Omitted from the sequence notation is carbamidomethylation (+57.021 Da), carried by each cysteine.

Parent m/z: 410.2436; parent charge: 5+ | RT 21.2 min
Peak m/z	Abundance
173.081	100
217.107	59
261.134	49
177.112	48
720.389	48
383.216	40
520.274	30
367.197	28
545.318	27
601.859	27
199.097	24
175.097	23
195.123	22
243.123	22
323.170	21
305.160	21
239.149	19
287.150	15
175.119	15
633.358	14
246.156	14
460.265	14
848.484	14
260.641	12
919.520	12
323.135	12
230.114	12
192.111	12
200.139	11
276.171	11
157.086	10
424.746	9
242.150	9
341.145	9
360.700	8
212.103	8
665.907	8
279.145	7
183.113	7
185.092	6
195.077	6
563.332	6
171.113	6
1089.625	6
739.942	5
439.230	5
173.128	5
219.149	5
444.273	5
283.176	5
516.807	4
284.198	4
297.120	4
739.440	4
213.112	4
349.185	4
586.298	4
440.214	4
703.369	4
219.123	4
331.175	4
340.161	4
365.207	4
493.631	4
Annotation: y1 +R 175.119; y2 +A 246.156; y3 +H 383.216; y3²⁺ 192.111; y4 +H 520.274; y4²⁺ 260.641; y5 +I 633.358; y6 +S 720.389; y6²⁺ 360.700; y7 +K 848.484; y7²⁺ 424.746; y8 +A 919.520; y8²⁺ 460.265; y9²⁺ +L 516.807; y10 +G 1089.625; y10²⁺ 545.318; y11²⁺ +L 601.859; y12²⁺ +K 665.907; y12³⁺ 444.273; y13²⁺ +F 739.440; b2 +LQ 242.150; y3-H2O 365.207; y6-NH3 703.369; LGL internal 284.198; y13²⁺ M+1 739.942
Peptide: LQTQVFKLGLAKSIHHAR
Posterior probability: 99%
Elemental formula: C93H155N29O23
Monoisotopic mass: 2046.1851 Da
Precursor error: -1.7 ppm
Bonds covered: 14 of 17
Species: Drosophila melanogaster
Residues whose order the peaks leave open: L1-Q2, T3-V5

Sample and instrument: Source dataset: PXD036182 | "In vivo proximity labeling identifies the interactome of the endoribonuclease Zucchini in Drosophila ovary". Source organism: Drosophila melanogaster. Protein cleavage by trypsin. Recorded with HCD fragmentation (instrument: Orbitrap Eclipse).